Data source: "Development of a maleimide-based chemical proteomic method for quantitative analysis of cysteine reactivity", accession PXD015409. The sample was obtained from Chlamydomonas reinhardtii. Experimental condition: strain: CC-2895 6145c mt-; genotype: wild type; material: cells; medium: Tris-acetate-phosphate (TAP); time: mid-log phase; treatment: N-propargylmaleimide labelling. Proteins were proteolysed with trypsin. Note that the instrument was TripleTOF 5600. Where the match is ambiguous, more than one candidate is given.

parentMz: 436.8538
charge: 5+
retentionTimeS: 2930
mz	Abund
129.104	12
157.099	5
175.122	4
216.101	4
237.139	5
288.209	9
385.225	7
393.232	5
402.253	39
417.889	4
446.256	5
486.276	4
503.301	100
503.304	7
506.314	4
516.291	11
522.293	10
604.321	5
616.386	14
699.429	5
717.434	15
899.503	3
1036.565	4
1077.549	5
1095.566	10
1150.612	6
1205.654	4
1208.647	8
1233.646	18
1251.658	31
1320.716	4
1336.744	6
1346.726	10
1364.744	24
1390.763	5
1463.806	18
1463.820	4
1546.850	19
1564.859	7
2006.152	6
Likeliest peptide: GVVHIQAGHHNTIVTITNIR
Assignment confidence: very strong
Mods: none
Elemental formula: C95H158N32O27
Precursor error: +16.1 ppm
Bonds covered: 15 of 19
Stretches of unproven order: G1-V2, V3-H4, A7-H9
Labelled peaks: 175.122: y1 | 288.209: y2 | 402.253: y3 | 503.301: y4 | 616.386: y5 | 717.434: y6 | 1546.850: y14 | 516.291: y14³⁺ | 157.099: b2 | 393.232: b4 | 506.314: b5 | 899.503: b9 | 1036.565: b10 | 1150.612: b11 | 1251.658: b12 | 417.889: b12³⁺ | 1364.744: b13 | 1463.806: b14 | 1564.859: b15 | 522.293: b15³⁺ | 2006.152: b19 | 385.225: y3-NH3 | 486.276: y4-NH3 | 699.429: y6-H2O | 1233.646: b12-H2O | 1346.726: b13-H2O | 129.104: a2 | 1336.744: a13 | 216.101: internal NT | 237.139: internal VH